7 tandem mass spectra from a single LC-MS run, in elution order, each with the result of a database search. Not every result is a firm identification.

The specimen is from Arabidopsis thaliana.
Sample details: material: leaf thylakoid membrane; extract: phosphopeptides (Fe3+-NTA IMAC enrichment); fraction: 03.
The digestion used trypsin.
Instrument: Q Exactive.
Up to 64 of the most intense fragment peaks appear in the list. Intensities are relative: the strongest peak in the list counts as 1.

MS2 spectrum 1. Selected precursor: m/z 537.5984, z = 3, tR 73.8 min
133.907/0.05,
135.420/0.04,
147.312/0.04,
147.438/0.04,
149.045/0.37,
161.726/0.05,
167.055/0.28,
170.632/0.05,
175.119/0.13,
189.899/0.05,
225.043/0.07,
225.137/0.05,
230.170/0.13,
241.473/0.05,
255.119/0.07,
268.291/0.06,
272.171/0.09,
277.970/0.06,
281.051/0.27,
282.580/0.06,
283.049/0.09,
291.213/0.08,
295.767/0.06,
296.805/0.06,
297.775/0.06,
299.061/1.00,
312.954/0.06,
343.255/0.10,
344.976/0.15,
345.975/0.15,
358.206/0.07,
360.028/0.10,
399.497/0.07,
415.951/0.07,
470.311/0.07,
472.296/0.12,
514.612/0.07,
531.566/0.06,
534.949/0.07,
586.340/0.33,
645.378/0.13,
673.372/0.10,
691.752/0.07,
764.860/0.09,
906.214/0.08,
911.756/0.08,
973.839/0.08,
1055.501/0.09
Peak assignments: 175.119 [y1]; 272.171 [y2]; 343.255 [b1]; 472.296 [b2]; 586.340 [b3]; 673.372 [b4]; 645.378 [a4]; 230.170 [tag ion]
Sequences that fit:
  [+229.1629]-LENSVQQGSS[+79.9663]PR (0.60)
  [+229.1629]-LENSVQQGS[+79.9663]SPR (0.40)
The doubt is over which residue is modified.

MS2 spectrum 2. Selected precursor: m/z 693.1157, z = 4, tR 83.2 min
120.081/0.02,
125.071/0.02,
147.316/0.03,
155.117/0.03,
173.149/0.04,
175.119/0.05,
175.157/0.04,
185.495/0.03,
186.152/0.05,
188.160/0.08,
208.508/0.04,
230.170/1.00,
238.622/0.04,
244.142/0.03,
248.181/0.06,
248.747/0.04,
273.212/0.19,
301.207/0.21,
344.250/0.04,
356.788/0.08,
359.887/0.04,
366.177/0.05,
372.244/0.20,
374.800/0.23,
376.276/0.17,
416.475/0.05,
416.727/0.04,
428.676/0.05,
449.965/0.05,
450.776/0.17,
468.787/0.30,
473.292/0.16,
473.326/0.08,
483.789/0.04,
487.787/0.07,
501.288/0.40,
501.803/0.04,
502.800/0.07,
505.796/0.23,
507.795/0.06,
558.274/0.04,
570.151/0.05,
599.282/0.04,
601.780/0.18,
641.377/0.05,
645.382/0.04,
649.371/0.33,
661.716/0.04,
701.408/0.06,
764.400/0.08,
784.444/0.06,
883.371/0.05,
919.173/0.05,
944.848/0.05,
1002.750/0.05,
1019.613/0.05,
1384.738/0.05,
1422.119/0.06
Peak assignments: 376.276 [y1]; 649.371 [y4]; 764.400 [y5]; 645.382 [y8 2+]; 301.207 [b1]; 372.244 [b2]; 501.288 [b3]; 701.408 [b5]; 784.444 [b6-H3PO4]; 273.212 [a1]; 344.250 [a2]; 473.292 [a3]; 599.282 [int. PERTD]; 230.170 [tag ion]
Sequences that fit:
  [+229.1629]-AAEIST[+79.9663]PERTDAPK[+229.1629]DESGK[+229.1629] (0.85)
  [+229.1629]-AAEISTPERT[+79.9663]DAPK[+229.1629]DESGK[+229.1629] (0.10)
The doubt is over which residue is modified.
Molecular formula: C106[13C]12H197N27[15N]3O43P | Calculated mass: 2768.4202 Da | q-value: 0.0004 | Residues the ladder does not order: I4-S5, T6-D11, A12-K14, E16-G18

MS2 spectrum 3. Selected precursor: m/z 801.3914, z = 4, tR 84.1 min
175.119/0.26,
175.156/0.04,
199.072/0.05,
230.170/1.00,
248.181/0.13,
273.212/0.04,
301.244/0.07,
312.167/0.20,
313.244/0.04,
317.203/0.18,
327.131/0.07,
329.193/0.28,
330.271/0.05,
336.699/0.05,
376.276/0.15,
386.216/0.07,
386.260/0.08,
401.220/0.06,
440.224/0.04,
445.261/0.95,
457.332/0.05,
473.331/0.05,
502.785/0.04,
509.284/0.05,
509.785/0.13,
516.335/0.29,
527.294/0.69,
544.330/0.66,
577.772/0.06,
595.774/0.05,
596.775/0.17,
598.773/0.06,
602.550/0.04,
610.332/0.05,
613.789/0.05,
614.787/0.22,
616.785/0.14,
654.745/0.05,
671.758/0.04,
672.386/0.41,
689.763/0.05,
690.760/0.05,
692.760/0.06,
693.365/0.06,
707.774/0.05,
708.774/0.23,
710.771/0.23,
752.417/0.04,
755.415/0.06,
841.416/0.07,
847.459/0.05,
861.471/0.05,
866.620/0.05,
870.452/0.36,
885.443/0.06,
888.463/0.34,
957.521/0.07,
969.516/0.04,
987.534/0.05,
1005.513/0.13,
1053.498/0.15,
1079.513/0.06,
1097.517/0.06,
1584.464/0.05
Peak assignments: 175.119 [y1]; 329.193 [y3]; 527.294 [y5]; 317.203 [b1]; 445.261 [b2]; 544.330 [b3]; 672.386 [b4]; 888.463 [b6]; 987.534 [b7]; 312.167 [y3-NH3]; 509.284 [y5-H2O]; 610.332 [y6-H3PO4]; 885.443 [y9-H3PO4]; 1097.517 [y11-H3PO4]; 870.452 [b6-H2O]; 969.516 [b7-H2O]; 516.335 [a3]; 457.332 [int. VK[+229.1629]]; 230.170 [tag ion]
Sequences that fit:
  [+229.1629]-SQVQESVSNDTM[+15.9949]VK[+229.1629]PDSSTT[+79.9663]PTPGR (0.80)
  [+229.1629]-SQVQESVSNDTM[+15.9949]VK[+229.1629]PDS[+79.9663]STTPTPGR (0.05)
The doubt is over which residue is modified.
From protein: Phototropin-2 (PHOT2, P93025)

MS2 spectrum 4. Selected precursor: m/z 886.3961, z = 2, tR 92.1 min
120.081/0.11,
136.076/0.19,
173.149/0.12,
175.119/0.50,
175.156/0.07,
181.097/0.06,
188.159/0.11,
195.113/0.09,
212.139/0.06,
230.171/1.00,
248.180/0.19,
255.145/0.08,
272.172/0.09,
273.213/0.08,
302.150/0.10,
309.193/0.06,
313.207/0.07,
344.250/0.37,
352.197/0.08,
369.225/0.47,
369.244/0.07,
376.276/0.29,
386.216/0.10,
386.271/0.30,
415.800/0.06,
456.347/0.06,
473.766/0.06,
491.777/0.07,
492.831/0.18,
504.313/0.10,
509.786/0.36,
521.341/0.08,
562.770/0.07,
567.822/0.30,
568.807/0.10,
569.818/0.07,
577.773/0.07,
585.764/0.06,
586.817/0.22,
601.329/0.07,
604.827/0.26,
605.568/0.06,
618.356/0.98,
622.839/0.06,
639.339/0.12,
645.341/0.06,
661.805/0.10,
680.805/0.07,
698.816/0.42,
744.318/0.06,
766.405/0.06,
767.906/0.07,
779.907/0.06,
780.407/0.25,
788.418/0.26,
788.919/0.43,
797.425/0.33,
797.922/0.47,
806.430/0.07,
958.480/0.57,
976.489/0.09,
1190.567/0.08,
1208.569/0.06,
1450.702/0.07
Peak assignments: 175.119 [y1]; 272.172 [y2]; 369.225 [y3]; 386.271 [b1]; 255.145 [y2-NH3]; 352.197 [y3-NH3]; 958.480 [y8-H3PO4]; 618.356 [b3-H3PO4]; 521.341 [a2]; 136.076 [imm(Y)]; 230.171 [tag ion]
Sequences that fit:
  [+229.1629]-RYS[+79.9663]PPYYS[+79.9663]PPR (0.98)
Molecular formula: C73[13C]4H113N18[15N]O25P2 | Calculated mass: 1770.7735 Da | Residues the ladder does not order: Y2-S8

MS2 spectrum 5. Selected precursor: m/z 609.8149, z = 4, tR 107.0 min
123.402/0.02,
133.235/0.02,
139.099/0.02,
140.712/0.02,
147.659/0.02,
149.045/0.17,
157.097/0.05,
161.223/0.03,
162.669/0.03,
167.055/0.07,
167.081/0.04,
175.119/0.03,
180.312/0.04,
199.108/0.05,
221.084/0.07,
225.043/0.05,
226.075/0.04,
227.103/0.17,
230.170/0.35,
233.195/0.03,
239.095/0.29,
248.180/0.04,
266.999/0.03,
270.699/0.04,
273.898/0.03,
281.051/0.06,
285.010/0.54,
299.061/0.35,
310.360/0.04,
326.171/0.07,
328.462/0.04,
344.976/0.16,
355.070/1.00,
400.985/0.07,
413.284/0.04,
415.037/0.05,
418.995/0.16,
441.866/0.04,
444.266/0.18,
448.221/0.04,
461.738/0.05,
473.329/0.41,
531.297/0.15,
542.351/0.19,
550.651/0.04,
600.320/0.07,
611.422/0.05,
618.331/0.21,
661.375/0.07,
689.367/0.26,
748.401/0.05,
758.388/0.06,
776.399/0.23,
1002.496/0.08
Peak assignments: 473.329 [y2]; 444.266 [b2]; 531.297 [b3]; 618.331 [b4]; 689.367 [b5]; 776.399 [b6]; 1002.496 [b8]; 542.351 [y3-H3PO4]; 600.320 [b4-H2O]; 758.388 [b6-H2O]; 661.375 [a5]; 748.401 [a6]; 326.171 [int. PEV]; 230.170 [tag ion]
Sequences that fit:
  [+229.1629]-VDSSASPEVVSDLPPSS[+79.9663]PK[+229.1629] (0.80)
  [+229.1629]-VDSSASPEVVS[+79.9663]DLPPSSPK[+229.1629] (0.10)
The doubt is over which residue is modified.

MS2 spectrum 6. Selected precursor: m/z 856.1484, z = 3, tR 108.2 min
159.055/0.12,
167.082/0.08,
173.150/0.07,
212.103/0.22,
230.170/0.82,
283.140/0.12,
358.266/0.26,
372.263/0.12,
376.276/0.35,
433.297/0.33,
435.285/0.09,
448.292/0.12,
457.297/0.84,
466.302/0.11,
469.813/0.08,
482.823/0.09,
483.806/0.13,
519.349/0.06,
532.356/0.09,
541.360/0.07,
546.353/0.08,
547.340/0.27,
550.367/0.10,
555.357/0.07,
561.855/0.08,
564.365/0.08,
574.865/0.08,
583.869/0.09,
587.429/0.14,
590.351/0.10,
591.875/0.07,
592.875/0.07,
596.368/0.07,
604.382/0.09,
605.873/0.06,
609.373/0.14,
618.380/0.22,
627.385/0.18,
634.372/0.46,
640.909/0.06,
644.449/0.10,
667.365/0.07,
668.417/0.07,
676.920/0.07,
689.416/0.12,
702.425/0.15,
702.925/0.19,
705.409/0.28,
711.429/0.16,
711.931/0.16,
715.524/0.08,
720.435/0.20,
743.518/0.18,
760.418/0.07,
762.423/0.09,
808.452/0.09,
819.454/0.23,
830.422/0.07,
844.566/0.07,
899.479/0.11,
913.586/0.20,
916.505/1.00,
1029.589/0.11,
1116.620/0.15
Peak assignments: 376.276 [y1]; 433.297 [y2]; 547.340 [y3]; 634.372 [y4]; 705.409 [y5]; 819.454 [y6]; 916.505 [y7]; 1029.589 [y8]; 1116.620 [y9]; 587.429 [b1]; 644.449 [b2]; 743.518 [b3]; 372.263 [b3 2+]; 844.566 [b4]; 358.266 [y1-H2O]; 899.479 [y7-NH3]; 913.586 [b5-H3PO4]; 457.297 [b5-H3PO4 2+]; 555.357 [b7-H3PO4 2+]; 583.869 [b8-H3PO4 2+]; 627.385 [b9-H3PO4 2+]; 667.365 [b9-H2O 2+]; 676.920 [b10-H3PO4 2+]; 720.435 [b11-H3PO4 2+]; 760.418 [b11-H2O 2+]; 715.524 [a3]; 212.103 [int. PN]; 283.140 [int. PNA]; 230.170 [tag ion]
Sequences that fit:
  [+229.1629]-K[+229.1629]GVTS[+79.9663]PVGSVSLPNASNGK[+229.1629] (0.95)
Molecular formula: C100[13C]12H192N26[15N]3O36P | Calculated mass: 2565.4136 Da | From protein: Protein CLMP1 (CLMP1, O48802) | Residues the ladder does not order: S5-V10

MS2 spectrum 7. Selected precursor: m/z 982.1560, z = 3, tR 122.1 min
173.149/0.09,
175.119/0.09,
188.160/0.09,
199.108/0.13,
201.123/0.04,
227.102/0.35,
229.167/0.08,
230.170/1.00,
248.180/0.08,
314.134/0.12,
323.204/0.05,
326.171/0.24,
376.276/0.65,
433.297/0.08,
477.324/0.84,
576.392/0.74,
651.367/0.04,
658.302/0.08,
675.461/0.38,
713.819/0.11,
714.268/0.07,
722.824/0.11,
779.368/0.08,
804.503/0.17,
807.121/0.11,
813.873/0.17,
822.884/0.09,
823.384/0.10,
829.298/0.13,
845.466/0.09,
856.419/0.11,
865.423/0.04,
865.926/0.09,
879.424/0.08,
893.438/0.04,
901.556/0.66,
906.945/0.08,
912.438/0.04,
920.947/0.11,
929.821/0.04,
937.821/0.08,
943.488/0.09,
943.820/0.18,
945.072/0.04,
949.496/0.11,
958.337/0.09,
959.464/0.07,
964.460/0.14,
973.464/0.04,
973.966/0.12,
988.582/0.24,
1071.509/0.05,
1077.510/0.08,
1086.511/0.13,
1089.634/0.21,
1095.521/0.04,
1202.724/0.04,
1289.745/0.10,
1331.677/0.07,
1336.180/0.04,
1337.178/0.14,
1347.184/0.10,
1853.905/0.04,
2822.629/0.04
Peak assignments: 376.276 [y1]; 477.324 [y2]; 576.392 [y3]; 675.461 [y4]; 804.503 [y5]; 901.556 [y6]; 988.582 [y7]; 1089.634 [y8]; 1202.724 [y9]; 1289.745 [y10]; 945.072 [y13 2+]; 714.268 [b6-H3PO4]; 829.298 [b7-H3PO4]; 958.337 [b8-H3PO4]; 658.302 [b9-H3PO4 2+]; 722.824 [b10-H3PO4 2+]; 779.368 [b11-H3PO4 2+]; 822.884 [b12-H3PO4 2+]; 879.424 [b13-H3PO4 2+]; 973.464 [b15-H3PO4 2+]; 1086.511 [b17-H3PO4 2+]; 949.496 [parent-H3PO4 3+]; 199.108 [int. PE-CO]; 201.123 [int. LS]; 227.102 [int. PE]; 314.134 [int. SPE]; 326.171 [int. PEV]; 230.170 [tag ion]; 823.384 [b12-H3PO4 2+ isotope]
Sequences that fit:
  [+42.0106]-S[+79.9663]SDDERDEK[+229.1629]ELSLTSPEVVTK[+229.1629] (0.60)
  [+42.0106]-SS[+79.9663]DDERDEK[+229.1629]ELSLTSPEVVTK[+229.1629] (0.40)
The doubt is over which residue is modified.
From protein: ERBB-3 BINDING PROTEIN 1 (EBP1, Q96327)